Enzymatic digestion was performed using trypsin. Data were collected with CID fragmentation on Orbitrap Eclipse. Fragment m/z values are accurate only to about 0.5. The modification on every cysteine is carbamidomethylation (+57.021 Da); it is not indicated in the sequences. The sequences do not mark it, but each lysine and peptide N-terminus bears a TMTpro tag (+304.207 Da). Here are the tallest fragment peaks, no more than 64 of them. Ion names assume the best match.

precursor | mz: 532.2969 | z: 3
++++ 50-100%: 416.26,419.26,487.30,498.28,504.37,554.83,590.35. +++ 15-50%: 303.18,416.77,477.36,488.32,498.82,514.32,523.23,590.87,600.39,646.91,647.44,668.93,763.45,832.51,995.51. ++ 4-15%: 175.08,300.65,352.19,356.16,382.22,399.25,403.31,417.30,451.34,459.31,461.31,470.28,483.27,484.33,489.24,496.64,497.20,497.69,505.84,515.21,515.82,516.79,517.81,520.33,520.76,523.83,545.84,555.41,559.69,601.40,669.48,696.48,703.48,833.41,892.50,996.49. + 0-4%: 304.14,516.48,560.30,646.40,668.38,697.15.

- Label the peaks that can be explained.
  y1 +R (175.08) | y2 +Q (303.18) | y3 +I (416.26) | y4 +A (487.30) | y5 +L (600.39) | y5++ (300.65) | y6 +Y (763.45) | y6++ (382.22) | y7 +E (892.50) | b2 +AT (477.36) | b4 +PE (703.48) | b5 +E (832.51) | b5++ (416.77) | b6 +Y (995.51) | b6++ (498.28) | b7++ +L (554.83) | b8++ +A (590.35) | b9++ +I (646.91) | y3-NH3 (399.25) | y4-NH3 (470.28) | b2-H2O (459.31) | b7-H2O++ (545.84) | y4 M+1 (488.32) | b5 M+1 (833.41) | b6 M+1 (996.49)

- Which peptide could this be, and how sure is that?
    ATPEEYLAIQR - 99%

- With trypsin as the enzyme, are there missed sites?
  No missed cleavages.